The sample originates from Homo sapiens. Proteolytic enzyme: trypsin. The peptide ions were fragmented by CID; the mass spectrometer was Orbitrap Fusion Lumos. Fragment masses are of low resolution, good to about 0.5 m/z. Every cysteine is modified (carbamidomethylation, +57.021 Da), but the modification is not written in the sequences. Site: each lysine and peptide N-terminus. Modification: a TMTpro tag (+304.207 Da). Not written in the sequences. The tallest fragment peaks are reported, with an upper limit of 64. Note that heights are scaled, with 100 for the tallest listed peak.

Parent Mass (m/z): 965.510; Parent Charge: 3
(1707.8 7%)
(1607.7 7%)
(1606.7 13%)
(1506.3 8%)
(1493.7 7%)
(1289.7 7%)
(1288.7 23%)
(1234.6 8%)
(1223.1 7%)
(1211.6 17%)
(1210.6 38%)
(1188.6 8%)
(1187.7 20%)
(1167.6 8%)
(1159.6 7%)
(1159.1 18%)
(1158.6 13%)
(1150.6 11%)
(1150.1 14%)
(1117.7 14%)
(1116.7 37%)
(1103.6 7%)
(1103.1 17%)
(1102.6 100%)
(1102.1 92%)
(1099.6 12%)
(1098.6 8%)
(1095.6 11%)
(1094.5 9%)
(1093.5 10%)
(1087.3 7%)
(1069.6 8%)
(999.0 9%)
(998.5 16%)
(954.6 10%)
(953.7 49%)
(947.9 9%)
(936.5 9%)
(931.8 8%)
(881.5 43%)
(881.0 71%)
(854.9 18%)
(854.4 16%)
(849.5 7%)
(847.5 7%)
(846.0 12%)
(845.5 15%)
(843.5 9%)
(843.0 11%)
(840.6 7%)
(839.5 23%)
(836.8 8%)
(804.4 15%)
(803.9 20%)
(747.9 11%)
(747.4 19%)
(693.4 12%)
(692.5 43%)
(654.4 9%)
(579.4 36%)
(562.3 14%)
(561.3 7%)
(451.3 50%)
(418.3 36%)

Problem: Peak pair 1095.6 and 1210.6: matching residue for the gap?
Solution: Here the gap is 115.0, a match for aspartate (D) with its residue mass of 115.0.

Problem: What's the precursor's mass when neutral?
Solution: It is 2893.508 Da, since (m/z − 1.00728) × 3 gives that value.

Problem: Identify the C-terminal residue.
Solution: K (lysine).

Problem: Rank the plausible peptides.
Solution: LPYNTSDDPWLTAYNFLQK, probability 0.99

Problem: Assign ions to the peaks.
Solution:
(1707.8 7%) b(12)
(1607.7 7%) b(11) isotope
(1606.7 13%) b(11)
(1506.3 8%) unassigned
(1493.7 7%) b(10)
(1289.7 7%) unassigned
(1288.7 23%) y(8)
(1234.6 8%) unassigned
(1223.1 7%) b(18) 2+
(1211.6 17%) b(8) isotope
(1210.6 38%) b(8)
(1188.6 8%) y(7) isotope
(1187.7 20%) y(7)
(1167.6 8%) unassigned
(1159.6 7%) unassigned
(1159.1 18%) unassigned
(1158.6 13%) b(17) 2+
(1150.6 11%) unassigned
(1150.1 14%) b(17)-H2O 2+ or b(17)-NH3 2+
(1117.7 14%) y(6) isotope
(1116.7 37%) y(6)
(1103.6 7%) unassigned
(1103.1 17%) unassigned
(1102.6 100%) unassigned
(1102.1 92%) b(16) 2+
(1099.6 12%) y(6)-NH3
(1098.6 8%) y(6)-H2O
(1095.6 11%) b(7)
(1094.5 9%) unassigned
(1093.5 10%) unassigned
(1087.3 7%) unassigned
(1069.6 8%) unassigned
(999.0 9%) unassigned
(998.5 16%) unassigned
(954.6 10%) y(5) isotope
(953.7 49%) y(5)
(947.9 9%) unassigned
(936.5 9%) y(5)-NH3
(931.8 8%) unassigned
(881.5 43%) unassigned
(881.0 71%) b(13)-H2O 2+
(854.9 18%) unassigned
(854.4 16%) b(12) 2+
(849.5 7%) unassigned
(847.5 7%) unassigned
(846.0 12%) unassigned
(845.5 15%) b(12)-H2O 2+
(843.5 9%) unassigned
(843.0 11%) y(11) 2+
(840.6 7%) y(4) isotope
(839.5 23%) y(4)
(836.8 8%) unassigned
(804.4 15%) unassigned
(803.9 20%) b(11) 2+
(747.9 11%) unassigned
(747.4 19%) b(10) 2+
(693.4 12%) y(3) isotope
(692.5 43%) y(3)
(654.4 9%) b(9) 2+
(579.4 36%) y(2)
(562.3 14%) y(2)-NH3
(561.3 7%) y(2)-H2O
(451.3 50%) y(1)
(418.3 36%) b(1)

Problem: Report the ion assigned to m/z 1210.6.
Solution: m/z 1210.6 is labelled b(8), which refers to the first 8 residues (LPYNTSDD), charge 1+.